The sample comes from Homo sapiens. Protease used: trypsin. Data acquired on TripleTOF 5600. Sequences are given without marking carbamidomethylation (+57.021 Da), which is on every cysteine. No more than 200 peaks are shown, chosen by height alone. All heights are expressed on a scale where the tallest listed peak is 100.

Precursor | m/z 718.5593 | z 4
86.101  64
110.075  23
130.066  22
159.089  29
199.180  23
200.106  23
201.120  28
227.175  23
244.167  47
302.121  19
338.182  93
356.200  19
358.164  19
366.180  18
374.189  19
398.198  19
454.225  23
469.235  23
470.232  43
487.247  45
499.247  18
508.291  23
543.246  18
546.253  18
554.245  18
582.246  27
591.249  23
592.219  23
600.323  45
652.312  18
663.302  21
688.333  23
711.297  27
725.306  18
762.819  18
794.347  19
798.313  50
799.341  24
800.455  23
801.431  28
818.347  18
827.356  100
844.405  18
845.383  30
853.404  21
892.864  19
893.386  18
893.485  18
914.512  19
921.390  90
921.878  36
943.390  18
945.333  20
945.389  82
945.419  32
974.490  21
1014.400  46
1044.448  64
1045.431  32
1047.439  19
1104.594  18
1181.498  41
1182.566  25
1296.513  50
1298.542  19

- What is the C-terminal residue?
  It is arginine (R).

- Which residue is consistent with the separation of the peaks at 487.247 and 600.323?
  With a residue mass of 113.084, leucine or isoleucine (L/I) matches the gap of 113.076.

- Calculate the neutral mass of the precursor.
  It is 2870.208 Da, since (m/z − 1.00728) × 4 gives that value.

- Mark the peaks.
  y2+	338.182
y4+	582.246
y5+	711.297
y6+	798.313
y7+	945.389
y8+	1044.448
y9+	1181.498
y9++	591.249
y10+	1296.513
y12++	762.819
y13++	827.356
y14++	892.864
y15++	921.390
y16++	1014.400
b5+	487.247
b6+	600.323
b8+	844.405
y13-H2O++	818.347
b5-H2O+	469.235
b5-NH3+	470.232
int(LL-CO)	199.180
int(LL)	227.175
immonium W	159.089

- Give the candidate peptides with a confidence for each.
  SSAQLLEDWGMEDIDHVFSEEDYR
Estimated confidence: 0.99
Also possible: none

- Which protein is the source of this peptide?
  Chromodomain-helicase-DNA-binding protein 4 (CHD4, Q14839), residues 150 to 173.

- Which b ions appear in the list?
  b5, b6 and b8.